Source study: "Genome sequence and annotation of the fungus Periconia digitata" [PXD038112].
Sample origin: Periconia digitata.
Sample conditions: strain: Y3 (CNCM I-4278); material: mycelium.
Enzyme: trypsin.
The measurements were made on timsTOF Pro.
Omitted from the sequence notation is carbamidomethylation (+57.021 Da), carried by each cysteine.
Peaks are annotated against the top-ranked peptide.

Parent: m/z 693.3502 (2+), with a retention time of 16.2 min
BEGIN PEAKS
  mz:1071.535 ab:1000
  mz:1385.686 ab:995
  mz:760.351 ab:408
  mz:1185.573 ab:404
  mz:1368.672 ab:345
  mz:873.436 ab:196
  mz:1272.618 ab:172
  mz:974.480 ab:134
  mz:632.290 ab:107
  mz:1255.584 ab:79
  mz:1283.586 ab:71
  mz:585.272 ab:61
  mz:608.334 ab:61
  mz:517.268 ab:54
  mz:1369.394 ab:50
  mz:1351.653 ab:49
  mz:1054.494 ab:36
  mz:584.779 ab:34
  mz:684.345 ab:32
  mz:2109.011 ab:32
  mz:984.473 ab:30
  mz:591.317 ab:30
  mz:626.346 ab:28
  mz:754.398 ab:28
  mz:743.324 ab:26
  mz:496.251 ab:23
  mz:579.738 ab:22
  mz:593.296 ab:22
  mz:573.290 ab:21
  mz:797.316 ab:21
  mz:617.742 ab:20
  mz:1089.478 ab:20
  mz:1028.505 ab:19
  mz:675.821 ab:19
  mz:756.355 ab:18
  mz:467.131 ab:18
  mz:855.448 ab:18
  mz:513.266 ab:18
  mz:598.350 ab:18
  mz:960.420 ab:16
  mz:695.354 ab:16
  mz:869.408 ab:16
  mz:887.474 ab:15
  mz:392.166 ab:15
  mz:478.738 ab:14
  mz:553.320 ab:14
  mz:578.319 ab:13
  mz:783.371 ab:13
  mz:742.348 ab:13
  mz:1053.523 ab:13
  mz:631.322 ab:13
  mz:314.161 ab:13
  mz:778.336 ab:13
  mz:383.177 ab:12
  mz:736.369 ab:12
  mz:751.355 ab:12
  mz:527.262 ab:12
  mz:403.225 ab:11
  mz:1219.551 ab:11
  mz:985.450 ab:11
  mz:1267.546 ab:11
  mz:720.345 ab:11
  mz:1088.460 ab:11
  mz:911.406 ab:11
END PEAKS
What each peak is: {"403.225": "y(3) +VER", "517.268": "y(4) +N", "632.290": "y(5) +D", "760.351": "y(6) +Q", "873.436": "y(7) +L", "974.480": "y(8) +T", "1071.535": "y(9) +P", "1185.573": "y(10) +N", "593.296": "y(10)++", "1272.618": "y(11) +S", "513.266": "b(5)", "626.346": "b(6) +L", "754.398": "b(7) +Q", "742.348": "y(6)-H2O", "743.324": "y(6)-NH3", "478.738": "y(8)-H2O++", "1053.523": "y(9)-H2O", "1054.494": "y(9)-NH3", "527.262": "y(9)-H2O++", "584.779": "y(10)-NH3++", "1255.584": "y(11)-NH3", "608.334": "b(6)-H2O", "598.350": "a(6)", "684.345": "prec-H2O++", "1385.686": "prec"}
Putative IDs:
  ISNPTLQDNVER: 99%
PTMs: none
Calculated monoisotopic mass: 1384.6947 Da
Precursor error: -6.4 ppm
Intensity explained: 77%
Protein match: Mannitol-1-phosphate 5-dehydrogenase (PDIGIT_LOCUS10693, A0A9W4XR37)
Species: Periconia digitata